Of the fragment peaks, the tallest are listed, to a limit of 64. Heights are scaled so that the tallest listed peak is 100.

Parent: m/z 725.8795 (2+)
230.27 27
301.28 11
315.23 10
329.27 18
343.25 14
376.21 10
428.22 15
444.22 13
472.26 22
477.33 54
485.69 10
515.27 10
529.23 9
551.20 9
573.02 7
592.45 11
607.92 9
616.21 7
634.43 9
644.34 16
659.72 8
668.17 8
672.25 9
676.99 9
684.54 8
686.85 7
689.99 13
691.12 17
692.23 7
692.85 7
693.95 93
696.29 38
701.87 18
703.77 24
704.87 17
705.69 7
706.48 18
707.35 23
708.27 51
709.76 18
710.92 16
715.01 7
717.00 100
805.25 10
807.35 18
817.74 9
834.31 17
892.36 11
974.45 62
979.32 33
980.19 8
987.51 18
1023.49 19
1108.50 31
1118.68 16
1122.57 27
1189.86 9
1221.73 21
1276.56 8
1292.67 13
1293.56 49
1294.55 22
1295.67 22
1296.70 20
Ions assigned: 634.43 -> y5, 691.12 -> y6, 805.25 -> y7, 892.36 -> y8, 979.32 -> y9, 1108.50 -> y10, 343.25 -> b1, 472.26 -> b2, 987.51 -> b7, 1118.68 -> b8, 1276.56 -> b10, 616.21 -> y5-H2O, 315.23 -> a1, 444.22 -> a2, 717.00 -> parent-H2O(2+), 692.23 -> y6 isotope, 980.19 -> y9 isotope
Match: [TMT6plex]-LESSNGK[Acetyl]MASR
Chance of being right: 99%
Theoretical neutral mass: 1449.7449 Da | Mass error: -0.3 ppm | Cleavages seen: 9 of 10 | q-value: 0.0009 | Organism: Homo sapiens

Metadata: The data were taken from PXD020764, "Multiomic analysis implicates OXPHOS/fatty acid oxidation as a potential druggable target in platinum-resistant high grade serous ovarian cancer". The biological source of the sample is Homo sapiens. Recorded for this sample: material: cells; health: high grade serous ovarian cancer; extract: acetyl-lysine peptide enrichment (acetylome); multiplexed conditions: cell line pairs (platinum-sensitive and resistant), carboplatin 8 h, 24 h or vehicle, plus bridge channel. Digestion of the proteins employed trypsin. Instrument and fragmentation method: Orbitrap Fusion, CID. The fragment scans are low resolution (about ±0.5 m/z).